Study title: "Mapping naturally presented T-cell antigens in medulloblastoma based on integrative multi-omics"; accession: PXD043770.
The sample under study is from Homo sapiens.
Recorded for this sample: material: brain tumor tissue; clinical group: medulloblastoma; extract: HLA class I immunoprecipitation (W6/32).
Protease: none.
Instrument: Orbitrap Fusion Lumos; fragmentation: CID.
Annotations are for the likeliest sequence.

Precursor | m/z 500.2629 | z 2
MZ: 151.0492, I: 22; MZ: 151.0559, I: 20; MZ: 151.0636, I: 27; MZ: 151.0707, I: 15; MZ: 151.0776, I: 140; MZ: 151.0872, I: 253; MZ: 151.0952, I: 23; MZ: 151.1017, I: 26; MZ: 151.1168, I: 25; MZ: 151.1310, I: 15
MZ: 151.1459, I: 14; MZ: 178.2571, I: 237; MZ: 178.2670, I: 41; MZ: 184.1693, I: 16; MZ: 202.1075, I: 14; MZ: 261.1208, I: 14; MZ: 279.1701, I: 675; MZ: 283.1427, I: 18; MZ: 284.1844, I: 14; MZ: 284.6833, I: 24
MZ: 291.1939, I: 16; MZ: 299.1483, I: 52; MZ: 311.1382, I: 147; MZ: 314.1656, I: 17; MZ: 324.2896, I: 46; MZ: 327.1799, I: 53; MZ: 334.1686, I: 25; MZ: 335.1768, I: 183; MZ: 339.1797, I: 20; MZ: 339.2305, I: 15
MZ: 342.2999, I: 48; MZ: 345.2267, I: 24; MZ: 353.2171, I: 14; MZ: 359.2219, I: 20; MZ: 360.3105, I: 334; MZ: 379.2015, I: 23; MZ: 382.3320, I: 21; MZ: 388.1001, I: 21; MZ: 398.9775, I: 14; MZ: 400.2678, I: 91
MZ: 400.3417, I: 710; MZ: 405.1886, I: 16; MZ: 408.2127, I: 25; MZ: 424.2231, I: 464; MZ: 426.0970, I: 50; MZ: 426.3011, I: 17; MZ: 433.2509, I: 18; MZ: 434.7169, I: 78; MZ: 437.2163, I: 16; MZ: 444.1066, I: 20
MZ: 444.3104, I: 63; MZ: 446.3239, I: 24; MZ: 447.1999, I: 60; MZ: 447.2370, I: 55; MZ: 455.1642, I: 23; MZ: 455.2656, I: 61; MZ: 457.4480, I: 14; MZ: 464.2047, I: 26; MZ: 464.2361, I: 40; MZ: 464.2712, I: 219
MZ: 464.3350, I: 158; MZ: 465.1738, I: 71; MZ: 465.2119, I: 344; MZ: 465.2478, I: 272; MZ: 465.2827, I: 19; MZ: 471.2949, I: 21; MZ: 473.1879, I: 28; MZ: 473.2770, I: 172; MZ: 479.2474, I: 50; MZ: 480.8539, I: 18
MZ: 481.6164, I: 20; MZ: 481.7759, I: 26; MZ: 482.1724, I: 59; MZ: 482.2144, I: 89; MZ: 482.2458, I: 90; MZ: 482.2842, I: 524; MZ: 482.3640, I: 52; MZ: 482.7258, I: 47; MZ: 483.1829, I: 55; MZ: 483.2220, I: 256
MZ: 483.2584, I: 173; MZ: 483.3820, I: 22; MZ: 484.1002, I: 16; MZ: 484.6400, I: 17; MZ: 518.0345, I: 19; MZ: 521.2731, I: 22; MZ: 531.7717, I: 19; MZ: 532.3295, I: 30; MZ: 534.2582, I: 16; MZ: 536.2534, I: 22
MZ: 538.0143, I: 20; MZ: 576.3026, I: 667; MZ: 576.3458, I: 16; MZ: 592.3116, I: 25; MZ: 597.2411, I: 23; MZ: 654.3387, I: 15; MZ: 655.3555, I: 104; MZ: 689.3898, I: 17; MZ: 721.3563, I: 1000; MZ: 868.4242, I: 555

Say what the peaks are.
279.1701  y2
283.1427  a2
311.1382  b2
408.2127  y3
424.2231  b3
479.2474  y4
521.2731  b4
576.3026  y5
592.3116  b5
689.3898  y6
721.3563  b6
868.4242  b7

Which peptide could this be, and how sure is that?
YFLPAEFL (confidence 99%)

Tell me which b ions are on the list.
b2, b3, b4, b5, b6 and b7.

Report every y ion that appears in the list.
y2, y3, y4, y5 and y6.

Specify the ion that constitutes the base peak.
Ion b6 is the peak at m/z 721.3563: the first 6 residues (YFLPAE), charge 1+.

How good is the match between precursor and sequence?
The m/z calculates to 500.2629, so the error is -0.1 ppm.